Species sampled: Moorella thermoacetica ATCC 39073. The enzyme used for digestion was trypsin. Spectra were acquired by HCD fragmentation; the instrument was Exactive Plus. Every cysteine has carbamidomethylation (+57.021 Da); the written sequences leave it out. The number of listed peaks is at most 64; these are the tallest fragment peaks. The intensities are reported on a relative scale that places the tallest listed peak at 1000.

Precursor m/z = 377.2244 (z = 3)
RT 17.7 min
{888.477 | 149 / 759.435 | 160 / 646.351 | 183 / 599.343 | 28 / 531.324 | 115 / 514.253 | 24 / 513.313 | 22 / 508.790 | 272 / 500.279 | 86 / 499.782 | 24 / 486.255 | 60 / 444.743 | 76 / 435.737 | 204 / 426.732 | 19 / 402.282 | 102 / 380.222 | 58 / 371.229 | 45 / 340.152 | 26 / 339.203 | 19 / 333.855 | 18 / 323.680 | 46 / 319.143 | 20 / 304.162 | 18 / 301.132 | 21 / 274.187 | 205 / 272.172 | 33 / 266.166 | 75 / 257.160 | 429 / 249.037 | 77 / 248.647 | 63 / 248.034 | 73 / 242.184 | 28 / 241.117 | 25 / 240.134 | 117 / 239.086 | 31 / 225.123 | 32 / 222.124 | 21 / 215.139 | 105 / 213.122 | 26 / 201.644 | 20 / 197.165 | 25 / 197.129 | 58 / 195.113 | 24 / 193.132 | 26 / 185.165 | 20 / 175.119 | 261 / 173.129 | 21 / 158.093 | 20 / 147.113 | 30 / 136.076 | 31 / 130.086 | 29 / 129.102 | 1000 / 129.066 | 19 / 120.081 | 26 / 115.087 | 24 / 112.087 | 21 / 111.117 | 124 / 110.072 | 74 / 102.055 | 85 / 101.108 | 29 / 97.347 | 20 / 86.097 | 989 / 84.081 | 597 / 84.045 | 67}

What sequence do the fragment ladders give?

The precursor, m/z 377.2244 with charge state 3+, has neutral mass 1128.651 Da.

From the C-terminus, the y series, with water plus one proton (19.018) as its origin:
y1 175.119: +156.101 = R
y2 274.187: +99.068 = V
y3 402.282: +128.095 = K
y4 531.324: +129.042 = E
y5 646.351: +115.027 = D
y6 759.435: +113.084 = L/I
y7 888.477: +129.042 = E
Last y ion to whole peptide (MH+): 241.18 = a gap that could be K + L/I

b series | from N-terminus | start H+ (1.007):
b2 242.184: +241.177 = a gap that could be K + L/I
b3 371.229: +129.045 = E
b5 599.343: +228.114 = a gap that could be D + L/I, or E + V

Reading, N- to C-terminus: [241.177 Da]ELDEKVR (unresolved stretches are given as masses). Any L could be I.

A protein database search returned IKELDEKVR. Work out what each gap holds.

The gap of 241.177 is IK, calculated 241.179.
The whole peptide comes to 1128.650 Da, against 1128.651 measured.

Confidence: very strong, 99%
Assignments: Imm-E-18 84.045 | Imm-K-17 84.081 | Imm-L/I 86.097 | Imm-K 101.108 | Imm-E 102.055 | Imm-R-17 112.087 | y_1-17 158.093 | y_1 175.119 | y_3-17^2 193.132 | y_3^2 201.644 | b_2 242.184 | y_2-17 257.160 | y_4^2 266.166 | y_2 274.187 | y_5^2 323.680 | b_3 371.229 | y_6^2 380.222 | y_3 402.282 | y_7-18^2 435.737 | y_7^2 444.743 | int(KELD) 486.255 | y_8-18^2 499.782 | y_8-17^2 500.279 | y_8^2 508.790 | y_4-18 513.313 | y_4 531.324 | b_5 599.343 | y_5 646.351 | y_6 759.435 | y_7 888.477